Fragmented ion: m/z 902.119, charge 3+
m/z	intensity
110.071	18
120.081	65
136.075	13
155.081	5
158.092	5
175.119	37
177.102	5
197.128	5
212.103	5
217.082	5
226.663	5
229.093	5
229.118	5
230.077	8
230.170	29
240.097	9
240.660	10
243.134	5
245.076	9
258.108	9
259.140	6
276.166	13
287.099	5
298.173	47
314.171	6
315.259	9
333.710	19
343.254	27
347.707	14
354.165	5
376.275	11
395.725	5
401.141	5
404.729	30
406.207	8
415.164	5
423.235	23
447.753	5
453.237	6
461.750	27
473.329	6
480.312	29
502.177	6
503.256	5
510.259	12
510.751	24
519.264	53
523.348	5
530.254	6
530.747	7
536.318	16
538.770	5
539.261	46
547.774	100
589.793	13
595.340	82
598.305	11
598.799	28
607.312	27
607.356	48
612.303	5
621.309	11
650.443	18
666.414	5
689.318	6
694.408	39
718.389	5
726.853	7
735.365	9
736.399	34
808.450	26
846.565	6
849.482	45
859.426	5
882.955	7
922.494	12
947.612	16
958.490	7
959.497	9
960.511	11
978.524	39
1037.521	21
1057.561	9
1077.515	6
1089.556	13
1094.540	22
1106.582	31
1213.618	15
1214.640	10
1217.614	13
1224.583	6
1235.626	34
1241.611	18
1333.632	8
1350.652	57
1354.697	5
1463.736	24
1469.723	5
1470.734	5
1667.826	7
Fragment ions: 547.774 (b8++), 595.340 (b3), 120.081 (F immonium), 1350.652 (y11), 519.264 (b7++), 607.356 (y5), 298.173 (b3++), 539.261 (b8-NH3++), 849.482 (y7), 978.524 (y8), 694.408 (b4), 175.119 (y1), 736.399 (y6), 1235.626 (y10), 1106.582 (y9), 404.729 (b5++), 230.170 (intact tag), 480.312 (b2), 461.750 (b6++), 343.254 (b1), 808.450 (b5), 1463.736 (y12), 510.751 (b7-NH3++), 423.235 (y3), 1094.540 (b8), 1037.521 (b7), 110.071 (H immonium), 1241.611 (b9), 536.318 (y4), 1213.618 (a9), 347.707 (b4++), 1217.614 (y10-H2O), 1089.556 (y9-NH3), 276.166 (y2), 922.494 (b6), 510.259 (b7-H2O++), 960.511 (y8-H2O), 621.309 (b9++), 240.660 (b2++), 258.108 (int(EQ)), 240.097 (int(EQ-H2O)), 735.365 (b11++), 315.259 (a1), 245.076 (int(DE)), 406.207 (y3-NH3), 230.077 (int(ND)), 1333.632 (y11-NH3), 1667.826 (y14), 726.853 (b11-NH3++), 1224.583 (b9-NH3), 453.237 (b6-NH3++), 1077.515 (b8-NH3), 314.171 (int(LEA)), 502.177 (int(DEQE)), 259.140 (y2-NH3), 1470.734 (b11 isotope), 217.082 (int(DE-CO)), 229.118 (int(LD)), 158.092 (y1-NH3), 1469.723 (b11), 287.099 (int(NDG)), 666.414 (a4), 229.093 (int(NN)), 243.134 (int(EL)), 401.141 (int(NNDG)), 1354.697 (b10), 395.725 (b5-H2O++), 718.389 (y6-H2O), 612.303 (b9-H2O++), 538.770 (b8-H2O++)
Peptide candidates: {"(tmt)-LHDVNNDGFLDEQELEALFTR": "confident, 99%"}
Formula: C116[13C]4H183N30[15N]O40 | Calculated monoisotopic mass: 2703.3343 Da | Share of listed intensity explained: 83% | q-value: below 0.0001 | Protein: Nucleobindin-2 (Nucb2, P81117) | Residues the ladder does not order: none

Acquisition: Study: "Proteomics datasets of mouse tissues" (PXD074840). Sampled organism(s): Mus musculus. Tissue lysis in RIPA, acetone precipitation, trypsin digestion, TMT11plex labelling, ZIC-HILIC glycopeptide enrichment; Vanquish Neo nanoLC, Orbitrap Exploris 240, DDA stepped HCD. The sample: strain: C57BL/6N; sex: male and female mixed in TMT set. Digestion enzyme: trypsin. The instrument in this experiment was Orbitrap Exploris 240; ions were fragmented by HCD.